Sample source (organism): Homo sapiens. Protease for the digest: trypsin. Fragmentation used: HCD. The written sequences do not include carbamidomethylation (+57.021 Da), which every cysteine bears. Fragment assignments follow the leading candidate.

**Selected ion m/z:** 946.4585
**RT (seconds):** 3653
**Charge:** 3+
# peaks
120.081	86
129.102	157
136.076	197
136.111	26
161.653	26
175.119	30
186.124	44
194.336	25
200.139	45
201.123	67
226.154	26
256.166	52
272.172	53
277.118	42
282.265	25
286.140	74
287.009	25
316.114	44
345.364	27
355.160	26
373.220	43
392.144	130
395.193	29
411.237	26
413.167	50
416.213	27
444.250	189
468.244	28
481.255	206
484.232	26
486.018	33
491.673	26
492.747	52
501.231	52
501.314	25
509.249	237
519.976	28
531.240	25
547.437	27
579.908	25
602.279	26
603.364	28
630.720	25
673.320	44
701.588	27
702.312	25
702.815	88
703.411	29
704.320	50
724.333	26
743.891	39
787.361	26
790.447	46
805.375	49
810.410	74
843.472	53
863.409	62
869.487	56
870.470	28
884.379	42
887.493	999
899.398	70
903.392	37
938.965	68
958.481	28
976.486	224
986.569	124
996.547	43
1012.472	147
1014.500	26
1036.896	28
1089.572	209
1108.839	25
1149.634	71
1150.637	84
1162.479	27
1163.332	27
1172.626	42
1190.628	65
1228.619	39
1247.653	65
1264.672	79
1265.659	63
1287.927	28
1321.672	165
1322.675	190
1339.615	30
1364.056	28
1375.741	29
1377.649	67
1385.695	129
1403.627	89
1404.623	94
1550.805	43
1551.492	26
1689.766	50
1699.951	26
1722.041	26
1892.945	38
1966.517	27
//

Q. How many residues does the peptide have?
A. The peptide is 25 residues long.

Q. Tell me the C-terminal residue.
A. Arginine [R].

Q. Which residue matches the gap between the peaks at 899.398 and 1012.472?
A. The match is leucine or isoleucine (L/I): gap 113.074, residue mass 113.084.

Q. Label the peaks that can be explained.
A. 175.12 [y1 +R], 272.17 [y2 +P], 373.22 [y3 +T], 501.31 [y4 +K], 703.41 [y6 +TT], 790.45 [y7 +S], 887.49 [y8 +P], 444.25 [y8^2], 986.57 [y9 +V], 1149.63 [y10 +Y], 1264.67 [y11 +D], 1321.67 [y12 +G], 226.15 [b2 +KP], 899.40 [b8], 1012.47 [b9 +I], 1403.63 [b12 +FED], 702.31 [b12^2], 787.36 [b14^2 +IG], 869.49 [y8-H2O], 870.47 [y8-NH3], 1339.62 [b12-CH4SO], 286.14 [internal DIG], 316.11 [internal EAD], 392.14 [internal FED], 395.19 [internal PPEA], 413.17 [internal PEAD], 120.08 [immonium F], 136.08 [immonium Y], 1150.64 [y10 isotope], 1322.68 [y12 isotope], 1404.62 [b12 isotope]

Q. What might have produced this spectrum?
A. KPPEADM[+15.9949]NIFEDIGDYVPSTTKTPR
Confidence: 99%

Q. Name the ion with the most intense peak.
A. The peak at m/z 887.493 is the ion y8, which here means the last 8 residues (PSTTKTPR), charge 1+.

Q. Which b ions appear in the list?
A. b2, b8, b9, b12 and b14.

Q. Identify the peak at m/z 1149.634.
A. The peak at m/z 1149.634 is the ion y10, which here means the last 10 residues (YVPSTTKTPR), charge 1+.